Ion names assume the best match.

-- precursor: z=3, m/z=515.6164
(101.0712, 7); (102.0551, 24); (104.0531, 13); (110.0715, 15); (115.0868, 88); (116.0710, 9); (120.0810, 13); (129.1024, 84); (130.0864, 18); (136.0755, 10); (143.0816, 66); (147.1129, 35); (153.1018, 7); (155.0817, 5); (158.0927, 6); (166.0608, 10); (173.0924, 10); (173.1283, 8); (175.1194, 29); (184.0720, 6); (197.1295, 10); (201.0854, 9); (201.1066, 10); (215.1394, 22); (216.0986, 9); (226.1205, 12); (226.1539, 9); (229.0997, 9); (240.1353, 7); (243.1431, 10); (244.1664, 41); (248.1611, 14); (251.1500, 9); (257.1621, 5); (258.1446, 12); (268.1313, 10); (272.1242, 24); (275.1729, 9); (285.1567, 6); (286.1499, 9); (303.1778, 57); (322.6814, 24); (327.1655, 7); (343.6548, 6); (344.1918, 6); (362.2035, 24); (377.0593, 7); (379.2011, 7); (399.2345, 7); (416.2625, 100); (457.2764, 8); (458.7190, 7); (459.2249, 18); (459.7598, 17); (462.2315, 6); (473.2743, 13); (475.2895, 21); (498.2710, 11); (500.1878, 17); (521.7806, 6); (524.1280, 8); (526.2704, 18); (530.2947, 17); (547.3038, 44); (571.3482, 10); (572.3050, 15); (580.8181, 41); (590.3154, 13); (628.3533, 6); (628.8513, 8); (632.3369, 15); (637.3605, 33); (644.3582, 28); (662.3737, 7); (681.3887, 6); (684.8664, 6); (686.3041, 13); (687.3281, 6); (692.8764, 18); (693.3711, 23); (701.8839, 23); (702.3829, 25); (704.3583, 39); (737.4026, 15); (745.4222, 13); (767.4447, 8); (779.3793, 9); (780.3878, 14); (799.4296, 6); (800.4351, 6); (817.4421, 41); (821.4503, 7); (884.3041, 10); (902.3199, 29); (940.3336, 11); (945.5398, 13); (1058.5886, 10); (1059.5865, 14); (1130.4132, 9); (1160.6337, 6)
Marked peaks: 101.0712 -> Q immonium, 102.0551 -> E immonium, 115.0868 -> a2, 129.1024 -> y1-H2O, 130.0864 -> y1-NH3, 143.0816 -> b2, 147.1129 -> y1, 173.0924 -> y3-NH3²⁺, 257.1621 -> y2-H2O, 258.1446 -> y2-NH3, 272.1242 -> b3, 275.1729 -> y2, 344.1918 -> y3-H2O, 362.2035 -> y3, 457.2764 -> y4-H2O, 473.2743 -> y8²⁺, 475.2895 -> y4, 521.7806 -> y9-NH3²⁺, 530.2947 -> y9²⁺, 572.3050 -> y5-H2O, 580.8181 -> y10²⁺, 590.3154 -> y5, 628.3533 -> y11-H2O²⁺, 628.8513 -> y11-NH3²⁺, 637.3605 -> y11²⁺, 687.3281 -> y6-NH3, 692.8764 -> y12-H2O²⁺, 693.3711 -> y12-NH3²⁺, 701.8839 -> y12²⁺, 702.3829 -> y12²⁺ isotope, 704.3583 -> y6, 737.4026 -> y13²⁺, 799.4296 -> y7-H2O, 800.4351 -> y7-H2O isotope, 817.4421 -> y7, 945.5398 -> y8, 1059.5865 -> y9, 1160.6337 -> y10
Suggested sequence: AAELTNKINDLSQK, firm
PTMs: none
Theoretical neutral mass: 1543.8206 Da
Error: +4.4 ppm
Intensity explained: 48%
Bond coverage: 13 of 13
From protein: Flagella accessory protein D (flaD, Q6LWN9)
Residues: 76-89
Species: Methanococcus maripaludis
Neutral mass: 1543.827 Da
Order taken from the database: none

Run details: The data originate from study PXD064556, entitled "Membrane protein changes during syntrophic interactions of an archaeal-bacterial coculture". The study's record names Nitratidesulfovibrio vulgaris str. Hildenborough and Methanococcus maripaludis S2. Cleavage enzyme: trypsin. MS2 spectra: HCD, acquired on Orbitrap Exploris 480.